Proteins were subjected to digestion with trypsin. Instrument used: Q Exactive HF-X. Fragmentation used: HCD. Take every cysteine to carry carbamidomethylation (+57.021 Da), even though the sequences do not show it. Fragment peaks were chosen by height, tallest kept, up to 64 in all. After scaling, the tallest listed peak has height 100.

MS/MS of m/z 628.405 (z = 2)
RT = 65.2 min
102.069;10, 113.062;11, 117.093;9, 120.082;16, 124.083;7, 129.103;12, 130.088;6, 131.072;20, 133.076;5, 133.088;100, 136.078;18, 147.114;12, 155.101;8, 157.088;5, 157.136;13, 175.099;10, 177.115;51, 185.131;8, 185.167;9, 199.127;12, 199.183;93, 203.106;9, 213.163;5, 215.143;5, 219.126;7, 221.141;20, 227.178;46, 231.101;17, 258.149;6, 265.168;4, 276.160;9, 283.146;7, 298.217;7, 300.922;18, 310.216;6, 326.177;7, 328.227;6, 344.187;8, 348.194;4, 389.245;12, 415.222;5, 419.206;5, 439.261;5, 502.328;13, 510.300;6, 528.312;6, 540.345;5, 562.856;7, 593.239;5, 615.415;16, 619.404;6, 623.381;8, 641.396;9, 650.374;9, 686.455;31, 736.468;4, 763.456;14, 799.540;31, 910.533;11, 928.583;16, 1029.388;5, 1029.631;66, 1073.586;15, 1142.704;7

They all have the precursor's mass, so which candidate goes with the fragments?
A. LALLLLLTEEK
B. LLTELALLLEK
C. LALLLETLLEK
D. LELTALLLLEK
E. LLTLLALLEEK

Answer: B
Count of matched b and y ions: 5 for A, 12 for B, 7 for C, 9 for D and 7 for E.

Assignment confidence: 0.99
Matched peaks:
129.103  y1-H2O+
130.088  y1-NH3+
147.114  y1+
199.183  a2+
203.106  internal TE-CO
215.143  internal LT
227.178  b2+
231.101  internal TE
258.149  y2-H2O+
276.160  y2+
298.217  internal LAL
310.216  b3-H2O+
326.177  internal LTE-H2O
328.227  b3+
344.187  internal LTE
389.245  y3+
415.222  internal TELA
439.261  b4-H2O+
502.328  y4+
562.856  y10-H2O++
615.415  y5+
619.404  p-H2O++
623.381  b6-H2O+
641.396  b6+
686.455  y6+
736.468  b7-H2O+
799.540  y7+
928.583  y8+
1029.631  y9+
Likely also present: AIYFLQIFSR/2 at m/z 629.36, with b2+ 185.131, b3+ 348.194, y5+ 650.374, y6+ 763.456, y8+ 1073.586